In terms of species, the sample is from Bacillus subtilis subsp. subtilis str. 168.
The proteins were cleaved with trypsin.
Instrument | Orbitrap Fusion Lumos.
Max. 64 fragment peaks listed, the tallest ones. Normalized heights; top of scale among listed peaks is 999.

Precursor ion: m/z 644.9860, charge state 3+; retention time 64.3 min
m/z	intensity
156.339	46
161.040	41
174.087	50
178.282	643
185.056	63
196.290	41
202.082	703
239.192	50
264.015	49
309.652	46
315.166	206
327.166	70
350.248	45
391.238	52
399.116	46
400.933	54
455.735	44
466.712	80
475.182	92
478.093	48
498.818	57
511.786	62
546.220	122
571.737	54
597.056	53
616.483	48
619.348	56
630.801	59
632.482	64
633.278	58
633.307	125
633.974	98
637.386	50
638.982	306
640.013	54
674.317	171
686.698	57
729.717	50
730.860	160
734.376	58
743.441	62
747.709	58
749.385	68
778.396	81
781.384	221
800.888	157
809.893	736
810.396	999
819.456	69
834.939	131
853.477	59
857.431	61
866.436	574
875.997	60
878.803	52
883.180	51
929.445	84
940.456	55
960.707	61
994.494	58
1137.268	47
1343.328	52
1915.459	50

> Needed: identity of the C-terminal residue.
Lysine, K.

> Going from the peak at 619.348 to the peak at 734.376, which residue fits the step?
The peaks are 115.028 apart, matching aspartate (D) with residue mass 115.027.

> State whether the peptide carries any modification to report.
Yep: oxidation on M11.

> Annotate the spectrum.
391.238: y3 +MLK, 619.348: y5 +VE, 734.376: y6 +D, 994.494: y8 +LM(+15.99), 630.801: y10++ +HE, 674.317: y11++ +S, 730.860: y12++ +L, 781.384: y13++ +T, 809.893: y14++ +G, 866.436: y15++ +L, 202.082: b2 +SN, 315.166: b3 +L, 749.385: y13-CH4SO++, 800.888: y14-H2O++, 857.431: y15-H2O++, 185.056: b2-NH3, 174.087: a2, 638.982: precursor-H2O+++, 475.182: int(DVEM), 810.396: y14++ iso1

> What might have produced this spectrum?
SNLGTLSHELM(+15.99)DVEMLK [99%]

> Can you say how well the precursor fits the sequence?
Calculated m/z: 644.9850; error: +1.5 ppm.

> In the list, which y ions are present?
y3, y5, y6, y8, y10, y11, y12, y13, y14 and y15.

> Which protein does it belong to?
Uncharacterized protein YvlB (yvlB, O34628), residues 309 to 325.